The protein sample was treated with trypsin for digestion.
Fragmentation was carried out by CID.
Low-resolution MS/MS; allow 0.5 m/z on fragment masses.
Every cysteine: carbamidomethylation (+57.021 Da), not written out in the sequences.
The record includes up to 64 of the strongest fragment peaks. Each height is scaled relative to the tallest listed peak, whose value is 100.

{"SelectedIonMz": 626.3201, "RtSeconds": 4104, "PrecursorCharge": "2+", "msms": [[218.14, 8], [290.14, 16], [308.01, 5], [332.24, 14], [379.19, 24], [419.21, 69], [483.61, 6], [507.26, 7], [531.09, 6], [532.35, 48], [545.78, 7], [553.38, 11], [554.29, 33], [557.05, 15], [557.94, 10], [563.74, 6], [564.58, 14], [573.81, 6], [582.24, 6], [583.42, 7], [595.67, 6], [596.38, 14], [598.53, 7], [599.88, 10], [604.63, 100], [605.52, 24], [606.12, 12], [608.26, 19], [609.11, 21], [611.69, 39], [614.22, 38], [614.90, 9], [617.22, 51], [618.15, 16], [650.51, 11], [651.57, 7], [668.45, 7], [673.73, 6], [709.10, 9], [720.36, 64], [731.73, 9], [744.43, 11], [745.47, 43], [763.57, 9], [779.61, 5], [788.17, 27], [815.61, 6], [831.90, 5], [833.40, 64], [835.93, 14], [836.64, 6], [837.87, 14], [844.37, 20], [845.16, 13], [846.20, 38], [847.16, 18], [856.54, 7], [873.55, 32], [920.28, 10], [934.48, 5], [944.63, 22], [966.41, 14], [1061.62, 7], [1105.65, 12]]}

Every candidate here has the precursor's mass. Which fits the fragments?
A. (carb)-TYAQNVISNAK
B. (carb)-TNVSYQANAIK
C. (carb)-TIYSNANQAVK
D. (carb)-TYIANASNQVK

Candidate A, (carb)-TYAQNVISNAK.

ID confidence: 0.90
Peak annotations:
218.14 y2
290.14 b2-H2O
308.01 b2
332.24 y3
379.19 b3
419.21 y4
507.26 b4
532.35 y5
554.29 y10²⁺
617.22 precursor-H2O²⁺
720.36 b6
745.47 y7
833.40 b7
856.54 y8-NH3
873.55 y8
944.63 y9
1105.65 b10